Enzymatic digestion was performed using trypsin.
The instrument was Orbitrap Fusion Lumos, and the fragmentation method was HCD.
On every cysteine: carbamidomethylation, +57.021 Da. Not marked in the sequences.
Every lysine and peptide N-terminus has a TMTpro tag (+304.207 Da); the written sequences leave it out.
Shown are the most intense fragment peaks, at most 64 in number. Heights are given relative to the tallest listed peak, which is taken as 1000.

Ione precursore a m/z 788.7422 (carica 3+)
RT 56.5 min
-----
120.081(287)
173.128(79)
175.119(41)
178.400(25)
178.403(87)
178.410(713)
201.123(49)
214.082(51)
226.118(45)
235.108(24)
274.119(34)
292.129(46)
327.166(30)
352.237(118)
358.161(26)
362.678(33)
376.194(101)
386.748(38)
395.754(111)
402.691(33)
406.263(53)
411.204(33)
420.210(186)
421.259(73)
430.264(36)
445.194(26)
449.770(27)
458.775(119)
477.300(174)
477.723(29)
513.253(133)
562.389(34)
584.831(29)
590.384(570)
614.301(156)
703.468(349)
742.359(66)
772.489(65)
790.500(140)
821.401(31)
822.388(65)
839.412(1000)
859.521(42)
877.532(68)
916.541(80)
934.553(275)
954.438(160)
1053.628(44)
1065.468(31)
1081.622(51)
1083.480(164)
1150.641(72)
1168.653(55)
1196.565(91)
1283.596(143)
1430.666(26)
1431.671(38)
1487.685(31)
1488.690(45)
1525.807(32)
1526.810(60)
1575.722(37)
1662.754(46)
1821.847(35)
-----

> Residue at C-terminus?
R (arginine).

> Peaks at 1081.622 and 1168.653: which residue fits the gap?
A difference of 87.031 is observed; it matches serine (S), residue mass 87.032.

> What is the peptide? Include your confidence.
TALLSSGFSLEDPQTHSNR [99%]

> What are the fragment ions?
| m/z | ion |
|---|---|
| 175.12 | y1 |
| 376.19 | y3 |
| 513.25 | y4 |
| 614.30 | y5 |
| 742.36 | y6 |
| 839.41 | y7 |
| 420.21 | y7 2+ |
| 954.44 | y8 |
| 477.72 | y8 2+ |
| 1083.48 | y9 |
| 1196.57 | y10 |
| 1283.60 | y11 |
| 1430.67 | y12 |
| 1487.69 | y13 |
| 406.26 | b1 |
| 477.30 | b2 |
| 590.38 | b3 |
| 703.47 | b4 |
| 790.50 | b5 |
| 877.53 | b6 |
| 934.55 | b7 |
| 1081.62 | b8 |
| 1168.65 | b9 |
| 1525.81 | b12 |
| 362.68 | y6-H2O 2+ |
| 821.40 | y7-H2O |
| 822.39 | y7-NH3 |
| 411.20 | y7-H2O 2+ |
| 1065.47 | y9-H2O |
| 772.49 | b5-H2O |
| 859.52 | b6-H2O |
| 916.54 | b7-H2O |
| 1150.64 | b9-H2O |
| 562.39 | a3 |
| 1053.63 | a8 |
| 173.13 | int LS-CO |
| 201.12 | int LS |
| 226.12 | int PQ |
| 235.11 | int FS |
| 274.12 | int SGF-H2O |
| 292.13 | int SGF |
| 327.17 | int PQT |
| 358.16 | int LED |
| 445.19 | int SLED |
| 120.08 | immonium F |
| 1431.67 | y12 isotope |
| 1488.69 | y13 isotope |